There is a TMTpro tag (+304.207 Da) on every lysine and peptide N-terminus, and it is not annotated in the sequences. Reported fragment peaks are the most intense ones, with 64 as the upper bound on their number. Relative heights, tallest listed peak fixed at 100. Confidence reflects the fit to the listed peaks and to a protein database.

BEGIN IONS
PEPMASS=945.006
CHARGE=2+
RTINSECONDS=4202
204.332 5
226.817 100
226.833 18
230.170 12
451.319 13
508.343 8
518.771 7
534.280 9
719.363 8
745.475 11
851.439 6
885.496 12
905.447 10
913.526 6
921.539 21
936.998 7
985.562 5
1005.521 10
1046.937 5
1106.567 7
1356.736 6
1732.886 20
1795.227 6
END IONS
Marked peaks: y1 at 451.32, y2 at 508.34, b2 at 534.28, b4 at 719.36, y5 at 885.50, b5 at 905.45
Leading candidate: NDANWVTFEGK (99%)
Chemical formula: C73[13C]14H131N17[15N]4O25 | Monoisotopic mass: 1887.9976 Da | Cleavages seen: 6 of 10 | Source protein: Uncharacterized protein (Bd2035, Q6MLH5) | Taxon: Bdellovibrio bacteriovorus | Observed mass: 1887.997 Da | Order not shown by the fragments: N1-D2, A3-N4, T7-E9

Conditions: Species sampled: Bdellovibrio bacteriovorus HD100. The sample: strain: HD100 and K-12 MG1655; material: cell pellet; genotype: wild type; medium: Ca/HEPES buffer. Digestion: trypsin. For these measurements the instrument was Orbitrap Fusion Lumos.